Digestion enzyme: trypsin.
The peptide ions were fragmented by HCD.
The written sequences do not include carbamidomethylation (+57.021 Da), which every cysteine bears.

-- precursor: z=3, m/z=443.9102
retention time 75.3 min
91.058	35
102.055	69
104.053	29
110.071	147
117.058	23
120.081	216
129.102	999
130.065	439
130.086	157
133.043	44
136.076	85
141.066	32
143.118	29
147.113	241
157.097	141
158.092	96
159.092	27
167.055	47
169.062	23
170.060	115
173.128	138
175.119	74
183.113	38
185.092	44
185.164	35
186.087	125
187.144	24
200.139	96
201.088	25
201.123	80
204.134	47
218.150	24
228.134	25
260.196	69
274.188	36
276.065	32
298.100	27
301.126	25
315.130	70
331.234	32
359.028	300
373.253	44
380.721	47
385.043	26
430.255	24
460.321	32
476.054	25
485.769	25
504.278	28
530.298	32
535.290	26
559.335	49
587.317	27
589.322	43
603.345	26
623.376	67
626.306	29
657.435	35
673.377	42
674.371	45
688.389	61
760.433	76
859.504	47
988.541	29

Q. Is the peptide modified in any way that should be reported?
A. Nope.

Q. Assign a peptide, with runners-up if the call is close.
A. GVNAEVHYSLLK 0.99

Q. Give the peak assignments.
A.
147.113 y1
260.196 y2
187.144 y3²⁺
623.376 y5
760.433 y6
380.721 y6²⁺
859.504 y7
430.255 y7²⁺
988.541 y8
530.298 y9²⁺
587.317 y10²⁺
157.097 b2
130.086 y1-NH3
485.769 y8-H2O²⁺
129.102 a2
158.092 int NA-CO
173.128 int SL-CO
183.113 int SL-H2O
186.087 int NA
201.088 int AE
201.123 int SL
301.126 int HY
315.130 int NAE
102.055 Imm-E
110.071 Imm-H
136.076 Imm-Y

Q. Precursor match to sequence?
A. Expected m/z 443.9102; deviation -0.1 ppm.

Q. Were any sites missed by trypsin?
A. There are none.

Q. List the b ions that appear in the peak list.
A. b2.